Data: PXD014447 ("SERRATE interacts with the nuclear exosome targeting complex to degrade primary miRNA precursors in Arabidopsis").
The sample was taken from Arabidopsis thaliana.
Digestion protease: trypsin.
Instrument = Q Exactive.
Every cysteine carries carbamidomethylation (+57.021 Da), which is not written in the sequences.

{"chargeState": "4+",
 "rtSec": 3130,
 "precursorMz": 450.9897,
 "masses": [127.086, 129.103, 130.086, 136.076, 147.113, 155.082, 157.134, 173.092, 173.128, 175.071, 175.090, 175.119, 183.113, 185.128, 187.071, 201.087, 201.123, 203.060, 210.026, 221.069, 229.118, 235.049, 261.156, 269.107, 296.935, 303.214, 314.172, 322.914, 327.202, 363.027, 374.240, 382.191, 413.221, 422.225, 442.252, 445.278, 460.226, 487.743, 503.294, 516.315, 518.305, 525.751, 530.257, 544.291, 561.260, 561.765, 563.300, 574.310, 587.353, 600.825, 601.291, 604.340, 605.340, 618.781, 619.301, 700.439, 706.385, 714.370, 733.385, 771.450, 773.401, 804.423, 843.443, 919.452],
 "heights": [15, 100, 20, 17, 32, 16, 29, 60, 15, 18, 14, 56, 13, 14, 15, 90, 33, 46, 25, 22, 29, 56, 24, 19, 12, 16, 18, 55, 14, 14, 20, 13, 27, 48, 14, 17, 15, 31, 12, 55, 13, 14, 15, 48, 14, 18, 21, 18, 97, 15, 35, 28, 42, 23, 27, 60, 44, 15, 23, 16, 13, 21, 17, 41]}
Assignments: y1 +R at 175.119; y2 +K at 303.214; y4 +SQ at 518.305; y5 +S at 605.340; y6 +T at 706.385; y7 +H at 843.443; y7²⁺ at 422.225; y8²⁺ +M at 487.743; y9²⁺ +L at 544.291; y10²⁺ +I at 600.825; b6 at 530.257; b7 +A at 601.291; y7-H2O²⁺ at 413.221; internal LMH at 382.191
Sequence: AGKEGSAILMHTSSQKR (near certain)
Intensity explained: 23% | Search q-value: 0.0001 | Order taken from the database: A1-S6, S14-Q15